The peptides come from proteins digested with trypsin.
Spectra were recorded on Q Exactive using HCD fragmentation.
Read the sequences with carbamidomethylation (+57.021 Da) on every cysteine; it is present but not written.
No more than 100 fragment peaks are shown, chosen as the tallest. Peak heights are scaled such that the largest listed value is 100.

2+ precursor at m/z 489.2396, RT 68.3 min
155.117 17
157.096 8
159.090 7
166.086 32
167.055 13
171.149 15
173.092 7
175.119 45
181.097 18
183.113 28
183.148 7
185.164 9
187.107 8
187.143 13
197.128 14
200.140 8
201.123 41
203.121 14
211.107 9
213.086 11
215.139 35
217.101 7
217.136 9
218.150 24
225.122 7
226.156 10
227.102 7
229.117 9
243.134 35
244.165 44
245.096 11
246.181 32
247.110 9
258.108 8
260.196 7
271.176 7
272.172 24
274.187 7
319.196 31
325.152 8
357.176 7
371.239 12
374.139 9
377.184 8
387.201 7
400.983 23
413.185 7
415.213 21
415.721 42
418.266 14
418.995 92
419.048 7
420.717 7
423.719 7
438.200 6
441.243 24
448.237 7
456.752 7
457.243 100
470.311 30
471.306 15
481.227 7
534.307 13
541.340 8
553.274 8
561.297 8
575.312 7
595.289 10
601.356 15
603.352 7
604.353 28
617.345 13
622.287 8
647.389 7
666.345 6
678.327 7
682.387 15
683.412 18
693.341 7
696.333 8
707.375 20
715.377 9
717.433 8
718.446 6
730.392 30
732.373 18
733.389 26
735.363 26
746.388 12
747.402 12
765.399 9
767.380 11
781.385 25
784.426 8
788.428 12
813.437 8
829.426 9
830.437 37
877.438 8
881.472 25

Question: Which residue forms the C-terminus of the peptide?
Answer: That is lysine (K).

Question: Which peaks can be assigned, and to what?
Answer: 457.243: precursor-CH4SO²⁺ | 415.721: y7²⁺ | 201.123: y2-NH3 | 830.437: y7 | 319.196: y3 | 604.353: y5 | 733.389: y6 | 218.150: y2 | 181.097: b2-CH4SO | 418.266: y4 | 245.096: b2 | 595.289: b5-CH4SO | 374.139: b3 | 715.377: y6-H2O | 200.140: y2-H2O | 696.333: b6-CH4SO | 217.101: a2 | 159.090: imm. W

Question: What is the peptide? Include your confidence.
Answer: M[Oxidation]PEWVTAK
Conf.: near certain, 99%

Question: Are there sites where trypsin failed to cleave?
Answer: Missed cleavages: none.